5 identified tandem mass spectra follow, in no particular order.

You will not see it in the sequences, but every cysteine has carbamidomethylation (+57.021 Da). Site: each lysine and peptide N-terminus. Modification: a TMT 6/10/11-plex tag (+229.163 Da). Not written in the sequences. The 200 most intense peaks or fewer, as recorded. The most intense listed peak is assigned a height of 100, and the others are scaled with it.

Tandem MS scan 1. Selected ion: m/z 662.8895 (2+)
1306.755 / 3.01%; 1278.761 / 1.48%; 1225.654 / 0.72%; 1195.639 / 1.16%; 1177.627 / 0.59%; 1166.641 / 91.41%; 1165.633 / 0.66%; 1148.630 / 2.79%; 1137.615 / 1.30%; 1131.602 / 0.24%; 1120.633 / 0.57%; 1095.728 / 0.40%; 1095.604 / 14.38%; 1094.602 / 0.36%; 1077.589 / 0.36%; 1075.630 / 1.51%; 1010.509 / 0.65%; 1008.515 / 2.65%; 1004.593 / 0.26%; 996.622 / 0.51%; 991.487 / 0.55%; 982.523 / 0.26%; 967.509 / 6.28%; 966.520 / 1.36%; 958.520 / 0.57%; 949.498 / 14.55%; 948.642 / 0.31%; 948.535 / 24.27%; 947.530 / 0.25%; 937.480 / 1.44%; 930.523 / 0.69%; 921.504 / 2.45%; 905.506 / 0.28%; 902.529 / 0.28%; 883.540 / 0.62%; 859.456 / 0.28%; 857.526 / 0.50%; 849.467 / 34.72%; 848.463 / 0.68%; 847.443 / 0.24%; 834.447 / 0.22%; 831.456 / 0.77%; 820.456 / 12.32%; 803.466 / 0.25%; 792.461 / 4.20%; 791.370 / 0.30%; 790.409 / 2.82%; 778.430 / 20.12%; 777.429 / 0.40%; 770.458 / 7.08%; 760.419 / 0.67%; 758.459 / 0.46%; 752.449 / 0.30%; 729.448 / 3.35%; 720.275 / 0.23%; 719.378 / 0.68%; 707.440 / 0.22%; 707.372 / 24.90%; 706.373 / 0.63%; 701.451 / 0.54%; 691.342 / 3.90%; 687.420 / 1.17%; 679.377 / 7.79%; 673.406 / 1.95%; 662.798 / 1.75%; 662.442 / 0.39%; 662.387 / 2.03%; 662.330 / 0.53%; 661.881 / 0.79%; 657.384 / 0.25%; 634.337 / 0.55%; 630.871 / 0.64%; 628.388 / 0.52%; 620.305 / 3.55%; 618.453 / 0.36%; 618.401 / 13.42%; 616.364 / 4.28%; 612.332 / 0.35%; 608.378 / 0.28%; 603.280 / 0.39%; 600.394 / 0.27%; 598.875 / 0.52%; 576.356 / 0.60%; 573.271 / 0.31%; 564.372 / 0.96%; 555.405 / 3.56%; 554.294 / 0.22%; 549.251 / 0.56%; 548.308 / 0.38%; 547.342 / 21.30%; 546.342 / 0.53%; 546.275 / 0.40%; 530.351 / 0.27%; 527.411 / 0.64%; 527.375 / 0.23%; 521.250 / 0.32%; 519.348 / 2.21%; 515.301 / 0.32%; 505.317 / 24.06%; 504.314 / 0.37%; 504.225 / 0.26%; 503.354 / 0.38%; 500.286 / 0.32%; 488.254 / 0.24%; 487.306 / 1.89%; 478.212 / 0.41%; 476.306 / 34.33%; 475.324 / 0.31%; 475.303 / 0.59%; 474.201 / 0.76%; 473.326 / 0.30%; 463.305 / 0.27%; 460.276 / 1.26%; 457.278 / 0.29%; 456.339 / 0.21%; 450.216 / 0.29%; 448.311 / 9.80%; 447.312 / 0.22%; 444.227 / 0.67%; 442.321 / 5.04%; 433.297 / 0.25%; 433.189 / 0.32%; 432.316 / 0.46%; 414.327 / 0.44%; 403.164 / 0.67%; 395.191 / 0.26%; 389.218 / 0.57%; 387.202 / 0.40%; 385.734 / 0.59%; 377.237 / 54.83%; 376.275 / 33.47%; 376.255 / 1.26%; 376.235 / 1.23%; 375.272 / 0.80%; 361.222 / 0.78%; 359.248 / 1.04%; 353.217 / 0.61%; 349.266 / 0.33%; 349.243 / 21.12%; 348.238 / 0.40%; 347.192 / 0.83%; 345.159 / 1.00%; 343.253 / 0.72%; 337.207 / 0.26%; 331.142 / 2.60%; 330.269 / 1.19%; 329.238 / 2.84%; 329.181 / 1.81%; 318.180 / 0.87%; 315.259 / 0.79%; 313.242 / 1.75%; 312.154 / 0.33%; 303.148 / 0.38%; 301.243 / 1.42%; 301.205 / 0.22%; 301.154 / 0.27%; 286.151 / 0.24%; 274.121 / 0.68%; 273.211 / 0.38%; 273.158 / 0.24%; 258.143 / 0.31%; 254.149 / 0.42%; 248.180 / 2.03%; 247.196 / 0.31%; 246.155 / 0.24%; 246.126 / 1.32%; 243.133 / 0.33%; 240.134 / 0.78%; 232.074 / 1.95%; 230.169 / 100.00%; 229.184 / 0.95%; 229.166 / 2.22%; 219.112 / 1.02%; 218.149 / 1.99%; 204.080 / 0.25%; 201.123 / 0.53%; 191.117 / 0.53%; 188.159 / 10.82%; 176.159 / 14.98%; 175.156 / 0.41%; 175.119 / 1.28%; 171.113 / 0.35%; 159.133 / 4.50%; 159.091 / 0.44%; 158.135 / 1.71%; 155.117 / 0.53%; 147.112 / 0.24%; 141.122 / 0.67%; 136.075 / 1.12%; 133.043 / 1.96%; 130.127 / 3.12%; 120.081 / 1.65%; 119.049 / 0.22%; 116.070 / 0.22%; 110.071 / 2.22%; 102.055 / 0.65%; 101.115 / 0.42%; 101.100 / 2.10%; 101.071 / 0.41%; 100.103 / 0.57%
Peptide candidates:
  FVACIEK (prob. 99%)
Peak labels:
376.275  y1 +K
505.317  y2 +E
618.401  y3 +I
778.430  y4 +C
849.467  y5 +A
948.535  y6 +V
377.237  b1 +F
476.306  b2 +V
547.342  b3 +A
707.372  b4 +C
820.456  b5 +I
949.498  b6 +E
359.248  y1-17
487.306  y2-18
600.394  y3-18
760.419  y4-18
831.456  y5-18
930.523  y6-18
349.243  a1
448.311  a2
519.348  a3
679.377  a4
792.461  a5
921.504  a6
171.113  int. VA
204.080  int. AC-28
232.074  int. AC
243.133  int. IE
246.126  int. CI-28
274.121  int. CI
331.142  int. VAC
345.159  int. ACI
403.164  int. CIE
444.227  int. VACI
474.201  int. ACIE
102.055  E immonium
120.081  F immonium
133.043  C(cam) immonium
230.169  whole tag

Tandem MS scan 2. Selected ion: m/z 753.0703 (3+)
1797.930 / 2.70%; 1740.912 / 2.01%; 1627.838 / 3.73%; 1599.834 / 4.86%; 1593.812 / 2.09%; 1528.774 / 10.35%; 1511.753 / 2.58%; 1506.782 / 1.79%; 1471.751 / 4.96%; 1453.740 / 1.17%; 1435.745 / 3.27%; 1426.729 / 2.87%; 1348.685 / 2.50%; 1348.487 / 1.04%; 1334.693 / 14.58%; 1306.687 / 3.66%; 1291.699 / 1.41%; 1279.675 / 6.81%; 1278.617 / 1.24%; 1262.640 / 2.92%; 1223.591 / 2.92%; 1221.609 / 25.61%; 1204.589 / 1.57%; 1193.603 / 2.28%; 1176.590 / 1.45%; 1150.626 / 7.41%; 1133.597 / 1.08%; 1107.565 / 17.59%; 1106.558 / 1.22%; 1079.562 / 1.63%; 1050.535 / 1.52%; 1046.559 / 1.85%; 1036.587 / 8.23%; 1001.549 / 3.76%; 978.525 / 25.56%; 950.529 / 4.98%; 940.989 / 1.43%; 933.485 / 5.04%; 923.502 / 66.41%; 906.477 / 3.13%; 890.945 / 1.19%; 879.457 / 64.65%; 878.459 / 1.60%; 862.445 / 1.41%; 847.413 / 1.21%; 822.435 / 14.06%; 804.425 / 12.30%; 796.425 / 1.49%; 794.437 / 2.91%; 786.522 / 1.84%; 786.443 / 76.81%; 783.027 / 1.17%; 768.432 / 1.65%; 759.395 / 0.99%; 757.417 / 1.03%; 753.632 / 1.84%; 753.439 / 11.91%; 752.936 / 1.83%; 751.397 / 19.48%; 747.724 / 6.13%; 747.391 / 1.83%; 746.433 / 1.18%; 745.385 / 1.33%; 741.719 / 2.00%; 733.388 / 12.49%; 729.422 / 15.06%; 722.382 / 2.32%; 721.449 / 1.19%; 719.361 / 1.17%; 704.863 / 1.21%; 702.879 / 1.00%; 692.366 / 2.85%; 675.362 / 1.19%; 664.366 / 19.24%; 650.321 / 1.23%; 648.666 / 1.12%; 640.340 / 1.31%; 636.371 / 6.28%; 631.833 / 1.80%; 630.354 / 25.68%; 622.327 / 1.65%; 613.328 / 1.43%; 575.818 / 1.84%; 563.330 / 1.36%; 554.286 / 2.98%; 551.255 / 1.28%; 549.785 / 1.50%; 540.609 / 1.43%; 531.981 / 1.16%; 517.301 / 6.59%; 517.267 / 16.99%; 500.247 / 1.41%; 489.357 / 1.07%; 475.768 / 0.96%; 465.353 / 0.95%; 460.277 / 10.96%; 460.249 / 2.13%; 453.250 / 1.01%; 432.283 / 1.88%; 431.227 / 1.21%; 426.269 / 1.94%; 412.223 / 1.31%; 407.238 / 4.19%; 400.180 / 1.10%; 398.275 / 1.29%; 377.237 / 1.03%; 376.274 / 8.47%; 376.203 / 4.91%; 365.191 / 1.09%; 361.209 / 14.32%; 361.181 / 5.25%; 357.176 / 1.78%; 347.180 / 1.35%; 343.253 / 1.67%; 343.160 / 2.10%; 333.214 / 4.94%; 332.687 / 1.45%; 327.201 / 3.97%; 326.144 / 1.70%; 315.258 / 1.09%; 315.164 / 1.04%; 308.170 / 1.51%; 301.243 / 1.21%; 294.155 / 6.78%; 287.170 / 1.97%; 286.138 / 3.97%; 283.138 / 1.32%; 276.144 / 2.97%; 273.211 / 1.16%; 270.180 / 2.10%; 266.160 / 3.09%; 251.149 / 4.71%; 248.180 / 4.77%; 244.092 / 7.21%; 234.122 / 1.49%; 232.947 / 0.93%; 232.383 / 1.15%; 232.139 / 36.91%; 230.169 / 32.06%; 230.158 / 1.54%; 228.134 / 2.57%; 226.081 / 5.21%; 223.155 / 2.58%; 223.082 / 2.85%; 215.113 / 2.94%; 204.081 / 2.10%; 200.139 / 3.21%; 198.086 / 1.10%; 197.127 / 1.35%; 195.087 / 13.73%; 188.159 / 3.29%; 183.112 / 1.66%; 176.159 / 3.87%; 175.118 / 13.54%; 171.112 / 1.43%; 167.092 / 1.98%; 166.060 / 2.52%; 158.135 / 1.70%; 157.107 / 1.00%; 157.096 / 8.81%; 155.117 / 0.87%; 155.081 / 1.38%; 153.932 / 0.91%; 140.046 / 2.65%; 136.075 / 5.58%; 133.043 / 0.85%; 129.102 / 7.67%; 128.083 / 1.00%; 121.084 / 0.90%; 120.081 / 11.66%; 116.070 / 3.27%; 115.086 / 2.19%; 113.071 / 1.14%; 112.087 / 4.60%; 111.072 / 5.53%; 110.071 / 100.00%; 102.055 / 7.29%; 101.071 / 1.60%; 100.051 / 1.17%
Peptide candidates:
  MVGFSAGVENLHGVLGVEGR (prob. 99%)
Peak labels:
175.118  y1 +R
232.139  y2 +G
361.181  y3 +E
460.249  y4 +V
517.267  y5 +G
630.354  y6 +L
729.422  y7 +V
786.443  y8 +G
923.502  y9 +H
1036.587  y10 +L
1150.626  y11 +N
575.818  y11^2
1279.675  y12 +E
640.340  y12^2
1506.782  y15 +AGV
361.209  b1 +M
460.277  b2 +V
517.301  b3 +G
664.366  b4 +F
751.397  b5 +S
822.435  b6 +A
879.457  b7 +G
978.525  b8 +V
1107.565  b9 +E
1221.609  b10 +N
1334.693  b11 +L
1471.751  b12 +H
1528.774  b13 +G
1627.838  b14 +V
1740.912  b15 +L
1797.930  b16 +G
157.107  y1-18
215.113  y2-17
500.247  y5-17
613.328  y6-17
768.432  y8-18
906.477  y9-17
453.250  y9-18^2
1133.597  y11-17
1262.640  y12-17
745.385  y15-17^2
733.388  b5-18
804.425  b6-18
1204.589  b10-17
1453.740  b12-18
1511.753  b13-17
862.445  b15-17^2
333.214  a1
432.283  a2
636.371  a4
794.437  a6
950.529  a8
1599.834  a14
747.391  precursor-17^3
129.102  int. VG-28
157.096  int. VG
167.092  int. HG-28
171.112  int. LG
195.087  int. HG
200.139  int. NL-28
223.155  int. LH-28
226.081  int. EN-18
228.134  int. NL
244.092  int. EN
251.149  int. LH
270.180  int. GVL
286.138  int. GVE
294.155  int. HGV
308.170  int. LHG
315.164  int. SAGV
327.201  int. GVLG
343.160  int. VEN
357.176  int. ENL
365.191  int. NLH
400.180  int. GVEN
407.238  int. LHGV
102.055  E immonium
110.071  H immonium
112.087  R-17 immonium
120.081  F immonium
230.169  whole tag
121.084  F immonium 13C

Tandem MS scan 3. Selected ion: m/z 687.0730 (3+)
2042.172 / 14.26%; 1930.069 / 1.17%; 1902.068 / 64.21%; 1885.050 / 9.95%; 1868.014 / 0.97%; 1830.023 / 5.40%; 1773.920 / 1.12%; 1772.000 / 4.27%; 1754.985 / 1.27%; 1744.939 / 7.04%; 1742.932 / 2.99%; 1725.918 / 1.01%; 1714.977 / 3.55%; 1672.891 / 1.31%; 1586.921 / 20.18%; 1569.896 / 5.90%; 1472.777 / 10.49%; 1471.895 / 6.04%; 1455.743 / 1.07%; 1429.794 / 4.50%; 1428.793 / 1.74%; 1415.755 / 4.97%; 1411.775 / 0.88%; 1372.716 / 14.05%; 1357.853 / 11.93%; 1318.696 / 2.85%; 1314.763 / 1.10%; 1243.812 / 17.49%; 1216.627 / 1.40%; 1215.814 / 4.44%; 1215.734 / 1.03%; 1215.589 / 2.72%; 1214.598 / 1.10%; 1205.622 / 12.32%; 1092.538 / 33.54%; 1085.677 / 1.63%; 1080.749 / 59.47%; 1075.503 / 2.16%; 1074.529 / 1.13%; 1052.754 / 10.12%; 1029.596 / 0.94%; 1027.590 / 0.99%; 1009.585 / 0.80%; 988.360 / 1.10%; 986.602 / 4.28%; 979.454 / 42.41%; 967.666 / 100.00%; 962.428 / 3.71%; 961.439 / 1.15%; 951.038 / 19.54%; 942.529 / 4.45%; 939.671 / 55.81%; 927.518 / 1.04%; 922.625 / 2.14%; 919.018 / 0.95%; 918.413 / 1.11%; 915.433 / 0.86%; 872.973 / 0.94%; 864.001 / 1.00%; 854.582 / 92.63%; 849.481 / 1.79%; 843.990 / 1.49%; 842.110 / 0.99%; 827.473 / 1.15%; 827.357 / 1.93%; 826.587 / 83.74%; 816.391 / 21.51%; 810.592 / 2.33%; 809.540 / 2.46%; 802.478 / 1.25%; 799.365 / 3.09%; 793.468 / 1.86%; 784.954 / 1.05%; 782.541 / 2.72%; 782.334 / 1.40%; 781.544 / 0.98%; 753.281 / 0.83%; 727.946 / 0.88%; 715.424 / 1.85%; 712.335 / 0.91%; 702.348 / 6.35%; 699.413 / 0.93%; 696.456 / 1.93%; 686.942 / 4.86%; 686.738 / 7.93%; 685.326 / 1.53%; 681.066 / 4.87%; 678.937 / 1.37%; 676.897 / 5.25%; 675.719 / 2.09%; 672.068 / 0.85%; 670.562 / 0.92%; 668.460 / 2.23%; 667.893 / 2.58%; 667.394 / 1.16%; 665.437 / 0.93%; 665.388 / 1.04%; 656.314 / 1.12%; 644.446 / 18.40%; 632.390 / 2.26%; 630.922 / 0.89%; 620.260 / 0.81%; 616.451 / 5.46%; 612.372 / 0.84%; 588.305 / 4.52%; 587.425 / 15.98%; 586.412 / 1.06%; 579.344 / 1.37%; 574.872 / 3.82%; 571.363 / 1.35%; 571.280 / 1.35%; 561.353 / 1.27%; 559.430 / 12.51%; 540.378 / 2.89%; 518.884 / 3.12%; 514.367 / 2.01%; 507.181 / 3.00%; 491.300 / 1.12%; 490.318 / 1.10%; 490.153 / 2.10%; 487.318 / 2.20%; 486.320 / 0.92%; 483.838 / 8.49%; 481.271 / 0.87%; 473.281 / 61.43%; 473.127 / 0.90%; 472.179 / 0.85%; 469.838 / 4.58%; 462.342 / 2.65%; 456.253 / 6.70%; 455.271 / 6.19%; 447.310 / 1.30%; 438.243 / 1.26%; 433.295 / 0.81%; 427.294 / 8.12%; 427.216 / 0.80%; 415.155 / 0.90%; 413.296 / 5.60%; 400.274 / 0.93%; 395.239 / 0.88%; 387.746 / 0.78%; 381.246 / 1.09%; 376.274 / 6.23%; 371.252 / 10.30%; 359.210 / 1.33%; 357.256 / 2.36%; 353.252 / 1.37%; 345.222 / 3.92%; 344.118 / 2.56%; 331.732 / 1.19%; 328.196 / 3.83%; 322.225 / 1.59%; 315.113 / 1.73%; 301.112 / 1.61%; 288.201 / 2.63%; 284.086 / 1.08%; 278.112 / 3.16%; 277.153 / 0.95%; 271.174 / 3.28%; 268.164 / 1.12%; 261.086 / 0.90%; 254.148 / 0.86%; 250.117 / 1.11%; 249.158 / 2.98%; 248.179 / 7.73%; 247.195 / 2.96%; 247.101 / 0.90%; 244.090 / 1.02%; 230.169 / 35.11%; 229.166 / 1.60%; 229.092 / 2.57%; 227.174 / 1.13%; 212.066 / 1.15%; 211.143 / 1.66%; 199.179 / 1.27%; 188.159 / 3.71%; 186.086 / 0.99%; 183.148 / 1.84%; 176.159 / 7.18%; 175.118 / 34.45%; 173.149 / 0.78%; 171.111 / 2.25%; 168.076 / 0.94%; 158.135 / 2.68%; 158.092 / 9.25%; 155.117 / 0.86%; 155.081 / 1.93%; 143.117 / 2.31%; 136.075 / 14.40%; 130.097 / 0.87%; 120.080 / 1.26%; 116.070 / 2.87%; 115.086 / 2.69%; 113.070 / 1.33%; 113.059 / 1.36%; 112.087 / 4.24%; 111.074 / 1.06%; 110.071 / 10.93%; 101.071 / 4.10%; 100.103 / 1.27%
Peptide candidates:
  KGPLIIYNNDQGLR (prob. 99%)
Peak labels:
175.118  y1 +R
288.201  y2 +L
345.222  y3 +G
473.281  y4 +Q
588.305  y5 +D
702.348  y6 +N
816.391  y7 +N
979.454  y8 +Y
1092.538  y9 +I
1205.622  y10 +I
1318.696  y11 +L
1415.755  y12 +P
1472.777  y13 +G
587.425  b1 +K
644.446  b2 +G
371.252  b3^2 +P
854.582  b4 +L
967.666  b5 +I
1080.749  b6 +I
1243.812  b7 +Y
1357.853  b8 +N
1471.895  b9 +N
1586.921  b10 +D
1714.977  b11 +Q
1772.000  b12 +G
158.092  y1-17
271.174  y2-17
328.196  y3-17
455.271  y4-18
456.253  y4-17
571.280  y5-17
685.326  y6-17
799.365  y7-17
961.439  y8-18
962.428  y8-17
1074.529  y9-18
1075.503  y9-17
1455.743  y13-17
1569.896  b10-17
784.954  b10-18^2
849.481  b11-17^2
1754.985  b12-17
559.430  a1
616.451  a2
826.587  a4
939.671  a5
1052.754  a6
1215.814  a7
681.066  precursor-18^3
143.117  int. GL-28
155.081  int. GP
171.111  int. GL
183.148  int. PL-28
186.086  int. QG
199.179  int. LI-28
211.143  int. PL
227.174  int. LI
229.092  int. NN
244.090  int. DQ
249.158  int. IY-28
250.117  int. YN-28
268.164  int. GPL
277.153  int. IY
278.112  int. YN
301.112  int. DQG
344.118  int. NND
381.246  int. GPLI
415.155  int. NDQG
472.179  int. NNDQ
507.181  int. YNND
101.071  Q immonium
112.087  R-17 immonium
136.075  Y immonium
230.169  whole tag

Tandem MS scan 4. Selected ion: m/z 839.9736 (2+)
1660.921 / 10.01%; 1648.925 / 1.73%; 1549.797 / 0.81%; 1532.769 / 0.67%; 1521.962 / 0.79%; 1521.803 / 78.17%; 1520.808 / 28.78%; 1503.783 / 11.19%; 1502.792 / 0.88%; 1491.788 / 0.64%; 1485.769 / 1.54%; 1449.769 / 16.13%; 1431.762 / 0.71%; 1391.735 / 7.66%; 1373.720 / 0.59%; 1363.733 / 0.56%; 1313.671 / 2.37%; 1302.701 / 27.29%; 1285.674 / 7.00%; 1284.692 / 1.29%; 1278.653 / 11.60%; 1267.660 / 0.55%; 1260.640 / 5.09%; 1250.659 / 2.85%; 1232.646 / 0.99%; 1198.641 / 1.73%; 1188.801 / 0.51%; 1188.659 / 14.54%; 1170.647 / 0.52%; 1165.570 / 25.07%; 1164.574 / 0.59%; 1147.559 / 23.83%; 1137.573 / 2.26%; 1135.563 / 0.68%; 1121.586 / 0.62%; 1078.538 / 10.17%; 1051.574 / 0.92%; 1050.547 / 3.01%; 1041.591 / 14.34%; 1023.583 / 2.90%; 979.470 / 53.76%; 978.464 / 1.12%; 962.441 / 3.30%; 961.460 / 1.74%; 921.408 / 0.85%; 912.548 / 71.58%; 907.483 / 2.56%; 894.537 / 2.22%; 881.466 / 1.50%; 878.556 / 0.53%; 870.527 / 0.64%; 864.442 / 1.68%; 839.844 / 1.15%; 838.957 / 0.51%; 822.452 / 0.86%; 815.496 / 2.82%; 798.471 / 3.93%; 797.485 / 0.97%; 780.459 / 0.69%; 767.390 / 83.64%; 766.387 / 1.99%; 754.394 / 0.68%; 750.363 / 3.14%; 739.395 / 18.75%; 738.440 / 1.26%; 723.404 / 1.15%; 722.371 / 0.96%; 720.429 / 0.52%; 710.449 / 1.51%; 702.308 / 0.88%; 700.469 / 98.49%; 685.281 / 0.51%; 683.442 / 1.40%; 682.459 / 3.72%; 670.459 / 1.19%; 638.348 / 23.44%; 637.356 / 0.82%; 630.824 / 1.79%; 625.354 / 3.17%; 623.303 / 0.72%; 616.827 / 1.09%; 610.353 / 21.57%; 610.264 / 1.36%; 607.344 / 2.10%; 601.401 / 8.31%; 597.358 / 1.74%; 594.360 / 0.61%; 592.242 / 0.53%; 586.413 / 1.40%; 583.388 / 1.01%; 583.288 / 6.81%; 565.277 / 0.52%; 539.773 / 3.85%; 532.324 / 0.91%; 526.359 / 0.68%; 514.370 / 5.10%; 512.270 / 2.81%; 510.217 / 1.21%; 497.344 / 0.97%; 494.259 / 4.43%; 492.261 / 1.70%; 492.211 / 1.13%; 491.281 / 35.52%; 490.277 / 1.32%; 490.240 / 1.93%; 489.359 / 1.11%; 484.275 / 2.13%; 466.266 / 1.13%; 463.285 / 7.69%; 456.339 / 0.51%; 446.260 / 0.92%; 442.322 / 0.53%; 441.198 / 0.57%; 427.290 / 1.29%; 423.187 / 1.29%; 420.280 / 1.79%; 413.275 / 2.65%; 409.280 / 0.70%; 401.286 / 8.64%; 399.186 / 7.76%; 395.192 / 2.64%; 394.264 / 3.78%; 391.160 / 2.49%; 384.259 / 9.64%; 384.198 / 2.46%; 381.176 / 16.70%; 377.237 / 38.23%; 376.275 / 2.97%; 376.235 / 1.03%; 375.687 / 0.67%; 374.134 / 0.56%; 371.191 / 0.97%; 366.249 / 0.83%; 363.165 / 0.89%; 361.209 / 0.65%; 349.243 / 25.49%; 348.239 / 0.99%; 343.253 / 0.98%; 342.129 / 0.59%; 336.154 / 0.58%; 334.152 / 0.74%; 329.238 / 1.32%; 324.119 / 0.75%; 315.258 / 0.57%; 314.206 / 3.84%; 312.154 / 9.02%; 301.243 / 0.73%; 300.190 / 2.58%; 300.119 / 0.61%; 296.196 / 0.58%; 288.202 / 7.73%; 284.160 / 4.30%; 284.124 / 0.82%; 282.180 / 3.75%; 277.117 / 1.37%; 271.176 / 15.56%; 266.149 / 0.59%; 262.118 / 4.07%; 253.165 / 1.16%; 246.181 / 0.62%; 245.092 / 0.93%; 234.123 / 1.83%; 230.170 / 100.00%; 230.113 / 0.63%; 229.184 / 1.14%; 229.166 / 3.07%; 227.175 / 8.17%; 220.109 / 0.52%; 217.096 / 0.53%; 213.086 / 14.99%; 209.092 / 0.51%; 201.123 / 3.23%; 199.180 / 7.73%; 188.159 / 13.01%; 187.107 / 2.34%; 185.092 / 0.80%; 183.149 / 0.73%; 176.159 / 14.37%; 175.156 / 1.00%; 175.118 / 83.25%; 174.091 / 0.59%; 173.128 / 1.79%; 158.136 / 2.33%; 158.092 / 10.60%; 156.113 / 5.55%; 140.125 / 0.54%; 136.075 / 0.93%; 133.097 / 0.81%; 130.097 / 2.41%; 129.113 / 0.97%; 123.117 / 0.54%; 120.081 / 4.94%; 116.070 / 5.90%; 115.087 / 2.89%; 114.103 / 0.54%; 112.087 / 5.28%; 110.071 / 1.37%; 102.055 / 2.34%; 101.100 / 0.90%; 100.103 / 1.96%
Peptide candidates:
  FNFEPDVSILLR (prob. 99%)
Peak labels:
175.118  y1 +R
288.202  y2 +L
401.286  y3 +L
514.370  y4 +I
601.401  y5 +S
700.469  y6 +V
815.496  y7 +D
912.548  y8 +P
1041.591  y9 +E
1188.659  y10 +F
1302.701  y11 +N
377.237  b1 +F
491.281  b2 +N
638.348  b3 +F
767.390  b4 +E
864.442  b5 +P
979.470  b6 +D
1078.538  b7 +V
1165.570  b8 +S
1278.653  b9 +I
1391.735  b10 +L
158.092  y1-17
271.176  y2-17
384.259  y3-17
497.344  y4-17
583.388  y5-18
682.459  y6-18
683.442  y6-17
797.485  y7-18
798.471  y7-17
894.537  y8-18
1023.583  y9-18
1170.647  y10-18
1284.692  y11-18
1285.674  y11-17
750.363  b4-17
961.460  b6-18
962.441  b6-17
1147.559  b8-18
1260.640  b9-18
1373.720  b10-18
349.243  a1
463.285  a2
610.353  a3
739.395  a4
1050.547  a7
1137.573  a8
1250.659  a9
1363.733  a10
173.128  int. SI-28
185.092  int. PD-28
187.107  int. VS
199.180  int. IL-28
201.123  int. SI
213.086  int. PD
227.175  int. IL
234.123  int. NF-28
262.118  int. NF
277.117  int. FE
282.180  int. VSI-18
296.196  int. SIL-18
300.190  int. VSI
312.154  int. PDV
314.206  int. SIL
324.119  int. EPD-18
342.129  int. EPD
391.160  int. NFE
399.186  int. PDVS
413.275  int. VSIL
427.290  int. SILL
441.198  int. EPDV
512.270  int. PDVSI
625.354  int. PDVSIL
102.055  E immonium
112.087  R-17 immonium
120.081  F immonium
129.113  R immonium
230.170  whole tag

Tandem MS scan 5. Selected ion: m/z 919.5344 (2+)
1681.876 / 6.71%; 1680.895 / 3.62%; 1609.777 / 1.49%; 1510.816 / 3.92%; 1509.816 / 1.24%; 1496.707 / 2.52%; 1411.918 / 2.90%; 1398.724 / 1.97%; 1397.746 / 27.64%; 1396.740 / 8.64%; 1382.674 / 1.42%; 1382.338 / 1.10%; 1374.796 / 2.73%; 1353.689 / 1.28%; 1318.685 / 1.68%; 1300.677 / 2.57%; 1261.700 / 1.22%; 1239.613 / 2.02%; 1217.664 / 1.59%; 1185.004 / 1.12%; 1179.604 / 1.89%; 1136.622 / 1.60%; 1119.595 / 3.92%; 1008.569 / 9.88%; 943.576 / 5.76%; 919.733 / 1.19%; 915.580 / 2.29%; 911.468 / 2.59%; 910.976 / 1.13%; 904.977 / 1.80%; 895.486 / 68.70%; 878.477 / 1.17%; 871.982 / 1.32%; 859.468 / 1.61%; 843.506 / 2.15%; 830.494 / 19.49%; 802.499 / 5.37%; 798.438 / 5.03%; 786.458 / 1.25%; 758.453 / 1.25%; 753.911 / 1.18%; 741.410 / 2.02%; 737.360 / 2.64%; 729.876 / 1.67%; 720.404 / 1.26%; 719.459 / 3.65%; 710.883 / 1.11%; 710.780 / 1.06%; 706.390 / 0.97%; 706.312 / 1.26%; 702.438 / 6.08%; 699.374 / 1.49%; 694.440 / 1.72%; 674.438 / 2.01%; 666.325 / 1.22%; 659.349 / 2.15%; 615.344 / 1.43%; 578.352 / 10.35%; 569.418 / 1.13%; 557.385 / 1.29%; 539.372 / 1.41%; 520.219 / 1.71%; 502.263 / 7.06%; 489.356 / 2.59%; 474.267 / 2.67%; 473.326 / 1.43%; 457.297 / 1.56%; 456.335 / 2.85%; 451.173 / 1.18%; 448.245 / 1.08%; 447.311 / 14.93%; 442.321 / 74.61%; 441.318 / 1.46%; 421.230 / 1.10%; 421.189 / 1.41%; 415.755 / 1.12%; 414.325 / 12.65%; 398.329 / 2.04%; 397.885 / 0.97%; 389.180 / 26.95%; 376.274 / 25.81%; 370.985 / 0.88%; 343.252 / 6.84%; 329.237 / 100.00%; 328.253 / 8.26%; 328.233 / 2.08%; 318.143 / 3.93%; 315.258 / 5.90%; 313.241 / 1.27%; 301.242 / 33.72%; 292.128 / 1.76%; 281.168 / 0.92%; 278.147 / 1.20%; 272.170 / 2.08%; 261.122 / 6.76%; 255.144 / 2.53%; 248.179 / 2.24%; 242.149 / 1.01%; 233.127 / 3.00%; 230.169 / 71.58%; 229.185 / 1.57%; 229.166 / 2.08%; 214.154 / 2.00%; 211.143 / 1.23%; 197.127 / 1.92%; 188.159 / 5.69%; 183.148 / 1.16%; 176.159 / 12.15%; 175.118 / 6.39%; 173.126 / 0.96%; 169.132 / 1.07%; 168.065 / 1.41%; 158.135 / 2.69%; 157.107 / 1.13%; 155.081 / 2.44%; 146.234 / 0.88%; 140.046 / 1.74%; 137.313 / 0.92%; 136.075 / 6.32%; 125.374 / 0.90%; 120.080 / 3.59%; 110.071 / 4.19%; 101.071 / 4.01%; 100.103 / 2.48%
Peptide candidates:
  VIPYQIPGYMAK (prob. 99%)
Peak labels:
376.274  y1 +K
447.311  y2 +A
578.352  y3 +M
741.410  y4 +Y
798.438  y5 +G
895.486  y6 +P
448.245  y6^2
1008.569  y7 +I
1136.622  y8 +Q
1396.740  y10 +PY
1509.816  y11 +I
329.237  b1 +V
442.321  b2 +I
539.372  b3 +P
702.438  b4 +Y
830.494  b5 +Q
943.576  b6 +I
1119.595  y8-17
301.242  a1
414.325  a2
674.438  a4
802.499  a5
915.580  a6
155.081  int. PG
183.148  int. IP-28
211.143  int. IP
214.154  int. QI-28
233.127  int. PY-28
242.149  int. QI
261.122  int. PY
292.128  int. YQ
318.143  int. PGY
389.180  int. PYQ
502.263  int. IPYQ
520.219  int. PGYMA
101.071  Q immonium
136.075  Y immonium
230.169  whole tag

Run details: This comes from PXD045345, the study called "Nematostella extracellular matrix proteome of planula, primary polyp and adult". The material is from Nematostella vectensis. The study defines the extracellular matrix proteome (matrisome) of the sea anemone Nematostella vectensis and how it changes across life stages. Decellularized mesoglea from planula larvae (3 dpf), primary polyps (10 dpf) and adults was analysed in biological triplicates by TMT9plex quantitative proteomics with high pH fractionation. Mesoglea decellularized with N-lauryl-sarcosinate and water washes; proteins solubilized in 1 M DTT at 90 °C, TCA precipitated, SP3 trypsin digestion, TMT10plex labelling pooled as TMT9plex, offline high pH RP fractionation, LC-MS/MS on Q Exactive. The proteins had been digested by trypsin. The instrument used was Q Exactive.